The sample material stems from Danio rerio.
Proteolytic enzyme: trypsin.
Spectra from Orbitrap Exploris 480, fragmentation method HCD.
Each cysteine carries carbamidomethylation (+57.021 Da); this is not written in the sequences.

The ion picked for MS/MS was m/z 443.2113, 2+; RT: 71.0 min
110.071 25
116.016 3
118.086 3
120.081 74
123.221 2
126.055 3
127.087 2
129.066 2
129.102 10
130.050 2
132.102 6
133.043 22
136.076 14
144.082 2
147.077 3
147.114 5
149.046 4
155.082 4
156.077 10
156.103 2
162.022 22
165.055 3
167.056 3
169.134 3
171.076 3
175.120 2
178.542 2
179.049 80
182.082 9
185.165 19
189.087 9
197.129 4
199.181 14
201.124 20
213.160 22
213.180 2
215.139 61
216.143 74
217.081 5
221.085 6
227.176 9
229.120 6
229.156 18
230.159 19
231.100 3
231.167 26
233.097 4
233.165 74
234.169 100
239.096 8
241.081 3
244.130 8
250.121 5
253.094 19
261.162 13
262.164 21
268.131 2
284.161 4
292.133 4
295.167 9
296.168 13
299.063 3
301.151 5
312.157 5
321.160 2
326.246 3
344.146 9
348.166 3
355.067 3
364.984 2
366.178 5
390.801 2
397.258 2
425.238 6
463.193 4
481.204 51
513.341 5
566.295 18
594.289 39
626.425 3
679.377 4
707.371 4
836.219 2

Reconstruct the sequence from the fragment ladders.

In neutral form, the 2+ precursor at m/z 443.2113 has a mass of 884.408 Da.

For the b series, read from the N-terminus and start from a proton (1.007):
b2 253.094: +252.087 = a gap (could be D + H, in either order)
b3 366.178: +113.084 = L/I
b4 481.204: +115.026 = D
b5 594.289: +113.085 = L/I
b6 707.371: +113.082 = L/I
Remaining mass between the last b ion and MH+ - H2O: 160.03 = C(+57.02)

These singly charged ions give only part of the sequence: <gap 252.087>LDLLC. Any L could be I.

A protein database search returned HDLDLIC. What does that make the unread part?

252.087: HD, 252.086 by calculation
The peptide's calculated mass is 884.406 Da.

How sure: 95%
Assigned peaks:
ion	m/z
y1	179.05
b4	481.20
b5	594.29
Imm-H	110.07
Imm-C(cam)	133.04
b2	253.09
a5	566.30
internal DLD	344.15
b3	366.18
y2	292.13
b4-H2O	463.19
b6	707.37
a6	679.38
b3-H2O	348.17